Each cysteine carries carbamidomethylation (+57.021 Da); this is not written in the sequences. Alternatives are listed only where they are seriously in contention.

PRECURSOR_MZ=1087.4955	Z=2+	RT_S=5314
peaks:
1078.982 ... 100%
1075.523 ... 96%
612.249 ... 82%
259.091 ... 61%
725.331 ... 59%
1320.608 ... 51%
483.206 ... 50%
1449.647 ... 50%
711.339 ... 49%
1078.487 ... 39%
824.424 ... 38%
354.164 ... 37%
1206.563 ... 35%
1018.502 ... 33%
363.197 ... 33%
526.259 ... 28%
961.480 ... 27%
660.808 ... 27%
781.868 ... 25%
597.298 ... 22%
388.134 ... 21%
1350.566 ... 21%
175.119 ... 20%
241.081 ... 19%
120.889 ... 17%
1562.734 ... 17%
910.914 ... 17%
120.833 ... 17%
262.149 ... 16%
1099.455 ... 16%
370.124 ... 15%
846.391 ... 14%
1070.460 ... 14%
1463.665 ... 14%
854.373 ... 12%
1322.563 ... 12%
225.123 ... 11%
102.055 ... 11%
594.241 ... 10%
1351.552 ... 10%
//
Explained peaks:
102.055  imm E
175.119  y1+
225.123  b2+
241.081  internal EE-H2O
259.091  internal EE
262.149  y2+
354.164  b3+
363.197  y3+
370.124  internal EEE-H2O
388.134  internal EEE
483.206  b4+
526.259  y4+
594.241  b5-H2O+
597.298  y5+
612.249  b5+
660.808  y12++
711.339  y6+
725.331  b6+
781.868  y14++
824.424  y7+
846.391  y15++
854.373  b7+
910.914  y16++
961.480  y8+
1018.502  y9+
1075.523  y10+
1078.487  parent-H2O++
1078.982  parent-NH3++
1099.455  b9+
1206.563  y11+
1320.608  y12+
1322.563  a12+
1350.566  b12+
1449.647  y13+
1562.734  y14+
Best candidate: (-17.03)-QLEEEIENMGGHLNAYTSR
Estimated probability: 0.99
Competing matches: none found
Modifications: cyclisation to pyroglutamate on the N-terminus | Monoisotopic mass: 2172.9746 Da | Share of listed intensity explained: 94% | Bond coverage: 17 of 18 | Protein match: mitochondrial processing peptidase (AXG93_3873s1270, A0A176VI01) | Residues: 119-137 | Precursor neutral mass: 2172.976 Da

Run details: The sample was obtained from Marchantia polymorpha. Sample details: run type: fraction series; material: thallus with rhizoids; pooled conditions: Tak-1, Tak-2, Mpfer-1, Mpmri-1; extract: strong cation exchange fractionation; fraction: SCX fraction 8. Proteins were subjected to digestion with trypsin. Mass spectrometer: Q Exactive Plus. Fragmentation method: HCD.